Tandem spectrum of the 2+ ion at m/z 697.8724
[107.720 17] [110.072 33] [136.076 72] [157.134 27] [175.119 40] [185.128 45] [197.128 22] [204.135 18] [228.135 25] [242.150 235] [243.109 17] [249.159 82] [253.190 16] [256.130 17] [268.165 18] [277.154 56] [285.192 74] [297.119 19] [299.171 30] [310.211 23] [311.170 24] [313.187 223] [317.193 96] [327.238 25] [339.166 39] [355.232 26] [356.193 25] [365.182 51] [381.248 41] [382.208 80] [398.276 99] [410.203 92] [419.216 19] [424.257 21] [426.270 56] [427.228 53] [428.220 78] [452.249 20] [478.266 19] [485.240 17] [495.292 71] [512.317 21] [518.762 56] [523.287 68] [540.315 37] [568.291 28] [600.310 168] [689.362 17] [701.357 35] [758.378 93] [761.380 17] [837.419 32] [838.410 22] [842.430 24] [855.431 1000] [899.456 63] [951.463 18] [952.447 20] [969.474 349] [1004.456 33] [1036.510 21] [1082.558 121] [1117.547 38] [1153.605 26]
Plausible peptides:
1. AGLALNPGTPADAAR (prob. 0.99)
PTMs: none | Error: -0.8 ppm | Share of listed intensity explained: 74% | Bond coverage: 9 of 14 | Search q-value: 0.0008 | Source protein: Ribulose-phosphate 3-epimerase (rpe, A1B565) | Protein's organism: Paracoccus denitrificans | Residues the ladder does not order: A1-L3, P10-D12
Explained peaks: y1 +R = 175.12; y3 +AA = 317.19; y6 +PAD = 600.31; y7 +T = 701.36; y8 +G = 758.38; y9 +P = 855.43; y9 2+ = 428.22; y10 +N = 969.47; y10 2+ = 485.24; y11 +L = 1082.56; y12 +A = 1153.61; b3 +AGL = 242.15; b4 +A = 313.19; b5 +L = 426.27; b6 +N = 540.32; y9-H2O = 837.42; y9-NH3 = 838.41; y9-H2O 2+ = 419.22; y10-H2O = 951.46; y10-NH3 = 952.45; y12-H2O 2+ = 568.29; b6-NH3 = 523.29; a4 = 285.19; a5 = 398.28; a6 = 512.32; prec-NH3 2+ = 689.36; internal LA-CO = 157.13; internal LA = 185.13; internal LN = 228.14; internal PGT = 256.13; internal ALN = 299.17; internal GLAL = 355.23; internal LNPG = 382.21

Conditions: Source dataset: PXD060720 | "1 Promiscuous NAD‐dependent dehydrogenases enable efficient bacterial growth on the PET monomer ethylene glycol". Species: Paracoccus denitrificans SD1. The sample: material: cells. The sample was digested using trypsin. MS instrument: Orbitrap Exploris 480 | fragmentation: HCD.